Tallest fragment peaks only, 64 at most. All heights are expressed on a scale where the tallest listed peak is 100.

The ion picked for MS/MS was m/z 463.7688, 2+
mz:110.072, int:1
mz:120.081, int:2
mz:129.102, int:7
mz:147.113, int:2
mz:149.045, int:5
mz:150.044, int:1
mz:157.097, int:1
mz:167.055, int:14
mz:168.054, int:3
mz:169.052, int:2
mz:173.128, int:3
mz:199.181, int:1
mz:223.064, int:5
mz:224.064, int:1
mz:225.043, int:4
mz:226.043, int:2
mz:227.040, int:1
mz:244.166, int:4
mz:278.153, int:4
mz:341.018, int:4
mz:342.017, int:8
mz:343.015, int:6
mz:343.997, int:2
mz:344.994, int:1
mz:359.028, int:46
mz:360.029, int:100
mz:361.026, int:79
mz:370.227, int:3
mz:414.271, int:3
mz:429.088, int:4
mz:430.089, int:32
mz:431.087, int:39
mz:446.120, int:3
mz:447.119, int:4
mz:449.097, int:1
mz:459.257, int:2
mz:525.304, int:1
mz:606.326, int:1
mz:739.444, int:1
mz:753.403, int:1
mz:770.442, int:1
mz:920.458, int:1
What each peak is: y1 +K (147.113) | y4 +PIG (414.271) | y7 +NLE (770.442) | b2 +GV (157.097) | y5-H2O (525.304) | y7-NH3 (753.403) | a2 (129.102)
Suggested sequence: GVNLEPIGK (90%)
Modified residues: none
Chemical formula: C41H71N11O13
Monoisotopic mass: 925.5233 Da
Precursor error: -0.3 ppm
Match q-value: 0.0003
Protein's organism: Phaffia rhodozyma
Order not fixed by the main ion series: G1-V2, N3-E5, P6-G8

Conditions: Organism(s): Phaffia rhodozyma. Sample conditions: strain: CBS 6938; genotype: wild type; material: cells; time: 12 h culture; extract: K-ε-GG ubiquitin remnant peptide enrichment. Protease used: trypsin. Mass spectrometer Q Exactive HF-X, fragmentation HCD.